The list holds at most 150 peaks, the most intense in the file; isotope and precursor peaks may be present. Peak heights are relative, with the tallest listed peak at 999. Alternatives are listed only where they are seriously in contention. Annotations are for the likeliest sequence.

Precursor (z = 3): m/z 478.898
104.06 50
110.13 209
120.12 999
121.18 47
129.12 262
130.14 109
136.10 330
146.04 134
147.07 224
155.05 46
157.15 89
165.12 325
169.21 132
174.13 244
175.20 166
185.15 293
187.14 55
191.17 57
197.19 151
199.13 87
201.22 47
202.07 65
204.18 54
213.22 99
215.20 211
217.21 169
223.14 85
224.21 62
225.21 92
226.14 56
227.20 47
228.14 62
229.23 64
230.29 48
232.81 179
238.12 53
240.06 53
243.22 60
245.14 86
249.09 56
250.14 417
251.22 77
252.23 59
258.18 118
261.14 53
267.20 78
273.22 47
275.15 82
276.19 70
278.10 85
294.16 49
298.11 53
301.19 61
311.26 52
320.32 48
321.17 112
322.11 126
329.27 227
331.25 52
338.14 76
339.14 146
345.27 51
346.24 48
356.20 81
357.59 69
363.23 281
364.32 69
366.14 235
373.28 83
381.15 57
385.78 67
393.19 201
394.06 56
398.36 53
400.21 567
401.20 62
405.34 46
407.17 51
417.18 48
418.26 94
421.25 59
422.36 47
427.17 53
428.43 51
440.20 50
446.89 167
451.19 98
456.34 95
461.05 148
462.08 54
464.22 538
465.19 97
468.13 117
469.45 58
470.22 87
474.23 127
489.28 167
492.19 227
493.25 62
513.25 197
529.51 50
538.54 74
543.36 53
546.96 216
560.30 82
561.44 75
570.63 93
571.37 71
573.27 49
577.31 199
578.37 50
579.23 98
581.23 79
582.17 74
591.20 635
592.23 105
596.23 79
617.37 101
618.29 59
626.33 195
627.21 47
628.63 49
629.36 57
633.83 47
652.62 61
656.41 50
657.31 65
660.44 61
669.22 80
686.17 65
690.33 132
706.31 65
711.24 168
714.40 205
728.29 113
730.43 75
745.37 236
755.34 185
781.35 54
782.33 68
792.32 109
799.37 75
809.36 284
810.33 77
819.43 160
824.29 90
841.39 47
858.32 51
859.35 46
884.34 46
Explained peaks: 110.13 [H immonium] | 136.10 [Y immonium] | 157.15 [y1-H2O] | 250.14 [a2] | 278.10 [b2] | 322.11 [y2] | 373.28 [b6(2+)] | 393.19 [y3] | 394.06 [y3+i] | 464.22 [y4] | 465.19 [y4+i] | 560.30 [y5-NH3] | 577.31 [y5] | 578.37 [y5+i] | 579.23 [y10(2+)] | 690.33 [y6] | 745.37 [b6] | 819.43 [y7] | 858.32 [b7]
Leading candidate: NYSNHELIAAM(+15.99)R
Chance of being right: 0.99
Modified residues: oxidation on M11
Elemental formula: C60H95N19O20S
Monoisotopic mass: 1433.6721 Da
Matched intensity: 18%
Backbone bonds with an ion: 7 of 11
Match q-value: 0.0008
Species: Salmonella phage
Measured neutral mass: 1433.672 Da

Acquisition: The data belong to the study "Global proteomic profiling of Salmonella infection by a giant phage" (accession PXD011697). Sample source (organism): Salmonella phage SPN3US. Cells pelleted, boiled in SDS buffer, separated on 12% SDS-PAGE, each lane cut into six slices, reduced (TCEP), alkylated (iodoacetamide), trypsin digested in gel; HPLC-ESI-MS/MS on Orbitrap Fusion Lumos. Conditions of this sample: material: cells; medium: M9CA medium with glucose. Proteins were digested with trypsin. Spectra were acquired on Orbitrap Fusion Lumos. Low-resolution MS/MS; allow 0.5 m/z on fragment masses.